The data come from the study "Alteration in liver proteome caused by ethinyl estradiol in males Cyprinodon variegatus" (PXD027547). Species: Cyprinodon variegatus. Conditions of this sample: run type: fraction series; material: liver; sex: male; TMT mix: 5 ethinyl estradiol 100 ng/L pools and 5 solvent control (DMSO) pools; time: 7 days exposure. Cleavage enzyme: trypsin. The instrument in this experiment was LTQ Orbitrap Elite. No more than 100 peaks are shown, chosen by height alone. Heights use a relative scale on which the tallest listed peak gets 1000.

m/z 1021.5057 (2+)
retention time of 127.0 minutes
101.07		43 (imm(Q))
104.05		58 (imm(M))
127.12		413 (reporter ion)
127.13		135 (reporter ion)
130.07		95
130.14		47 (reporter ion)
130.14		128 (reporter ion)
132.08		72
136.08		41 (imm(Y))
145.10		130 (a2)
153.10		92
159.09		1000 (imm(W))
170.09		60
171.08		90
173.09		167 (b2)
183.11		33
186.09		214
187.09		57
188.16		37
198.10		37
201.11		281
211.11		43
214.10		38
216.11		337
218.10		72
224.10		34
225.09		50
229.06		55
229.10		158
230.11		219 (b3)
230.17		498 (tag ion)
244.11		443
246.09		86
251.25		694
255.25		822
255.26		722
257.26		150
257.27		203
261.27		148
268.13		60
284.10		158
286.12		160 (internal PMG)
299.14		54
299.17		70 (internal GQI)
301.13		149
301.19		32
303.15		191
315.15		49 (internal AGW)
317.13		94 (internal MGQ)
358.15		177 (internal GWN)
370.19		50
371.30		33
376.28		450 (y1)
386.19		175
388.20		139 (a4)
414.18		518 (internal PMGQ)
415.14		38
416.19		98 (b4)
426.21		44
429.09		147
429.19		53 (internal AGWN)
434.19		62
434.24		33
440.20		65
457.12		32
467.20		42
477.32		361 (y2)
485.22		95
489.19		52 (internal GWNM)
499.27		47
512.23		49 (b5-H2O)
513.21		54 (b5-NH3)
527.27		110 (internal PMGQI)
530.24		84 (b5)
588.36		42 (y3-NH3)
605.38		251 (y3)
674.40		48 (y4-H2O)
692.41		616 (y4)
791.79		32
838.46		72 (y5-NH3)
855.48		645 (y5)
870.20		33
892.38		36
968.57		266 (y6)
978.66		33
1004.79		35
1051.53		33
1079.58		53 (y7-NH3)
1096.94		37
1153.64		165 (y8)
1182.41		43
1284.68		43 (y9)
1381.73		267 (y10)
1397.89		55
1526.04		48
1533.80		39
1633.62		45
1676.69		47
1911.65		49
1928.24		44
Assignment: TAGWNMPMGQIYSQTK[TMT6plex] - 99%
Modified residues: a TMT 6/10/11-plex tag on K16
Elemental formula: C87[13C]4H141N22[15N]O26S2
Precursor error: +0.2 ppm
Cleavages seen: 13 of 15
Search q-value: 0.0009
Measured neutral mass: 2040.997 Da
Residues whose order the peaks leave open: T1-A2, G9-Q10